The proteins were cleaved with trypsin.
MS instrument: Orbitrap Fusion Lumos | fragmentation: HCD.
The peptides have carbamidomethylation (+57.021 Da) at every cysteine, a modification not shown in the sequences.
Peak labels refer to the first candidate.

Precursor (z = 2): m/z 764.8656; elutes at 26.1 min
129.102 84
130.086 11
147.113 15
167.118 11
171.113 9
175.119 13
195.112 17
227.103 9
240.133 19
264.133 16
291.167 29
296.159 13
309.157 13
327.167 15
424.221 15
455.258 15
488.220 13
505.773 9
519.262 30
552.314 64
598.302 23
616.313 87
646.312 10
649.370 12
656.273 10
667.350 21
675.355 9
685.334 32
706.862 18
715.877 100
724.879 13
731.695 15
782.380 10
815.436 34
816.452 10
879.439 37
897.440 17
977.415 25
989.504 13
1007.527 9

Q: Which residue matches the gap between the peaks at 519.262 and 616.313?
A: The residue matching the gap of 97.051 is proline (P), residue mass 97.053.

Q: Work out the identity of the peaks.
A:
147.11,y1
291.17,y3
519.26,y5
616.31,y6
977.42,y9
195.11,b2
296.16,b3
424.22,b4
552.31,b5
649.37,b6
129.10,y1-H2O
130.09,y1-NH3
598.30,y6-H2O
685.33,y7-H3PO4
782.38,y8-H3PO4
879.44,y9-H3PO4
1007.53,y10-H3PO4
667.35,y13-H3PO4++
815.44,b8-H3PO4
167.12,a2
715.88,precursor-H3PO4++
309.16,int(PTQ-H2O)
327.17,int(PTQ)
455.26,int(PTQK)

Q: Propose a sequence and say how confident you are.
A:
* PPTQKPPS(ph)PPMSGK - 99%

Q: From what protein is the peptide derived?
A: Abl interactor 2 (Abi2, P62484), residues 170 to 183.

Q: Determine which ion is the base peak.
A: You are looking at precursor-H3PO4++ at m/z 715.877, which corresponds to the whole peptide after loss of phosphoric acid.

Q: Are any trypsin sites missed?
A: There are none.

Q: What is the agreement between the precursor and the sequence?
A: Referenced to the computed m/z of 764.8651, the error is +0.6 ppm.